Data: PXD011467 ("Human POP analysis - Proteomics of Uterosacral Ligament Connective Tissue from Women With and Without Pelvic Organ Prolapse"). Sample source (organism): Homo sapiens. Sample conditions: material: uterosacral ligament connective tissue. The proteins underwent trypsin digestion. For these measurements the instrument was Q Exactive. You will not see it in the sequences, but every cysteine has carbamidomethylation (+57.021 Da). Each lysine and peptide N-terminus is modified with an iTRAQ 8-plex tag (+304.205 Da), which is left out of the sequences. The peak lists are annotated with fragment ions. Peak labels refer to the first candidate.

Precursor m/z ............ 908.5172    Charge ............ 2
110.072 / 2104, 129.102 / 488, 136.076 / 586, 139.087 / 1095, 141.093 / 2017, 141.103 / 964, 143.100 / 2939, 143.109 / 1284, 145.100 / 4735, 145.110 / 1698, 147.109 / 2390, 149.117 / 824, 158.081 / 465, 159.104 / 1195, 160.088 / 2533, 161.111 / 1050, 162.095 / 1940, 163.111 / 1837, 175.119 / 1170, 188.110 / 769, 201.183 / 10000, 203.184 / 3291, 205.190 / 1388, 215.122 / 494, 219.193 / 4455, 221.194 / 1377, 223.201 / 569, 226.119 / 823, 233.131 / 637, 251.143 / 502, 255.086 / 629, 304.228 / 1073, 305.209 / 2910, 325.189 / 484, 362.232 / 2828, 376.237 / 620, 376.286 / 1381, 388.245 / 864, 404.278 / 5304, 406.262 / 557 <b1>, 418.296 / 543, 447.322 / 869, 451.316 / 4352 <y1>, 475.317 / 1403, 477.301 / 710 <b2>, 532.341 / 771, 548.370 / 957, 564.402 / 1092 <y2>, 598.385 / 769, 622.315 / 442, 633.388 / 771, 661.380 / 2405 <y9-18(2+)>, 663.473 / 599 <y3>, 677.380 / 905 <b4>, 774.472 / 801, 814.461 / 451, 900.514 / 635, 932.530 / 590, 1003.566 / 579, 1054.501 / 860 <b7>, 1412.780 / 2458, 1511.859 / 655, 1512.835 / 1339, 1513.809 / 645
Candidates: {"TAAEN[Deamidated]DFVVLK": "moderate"}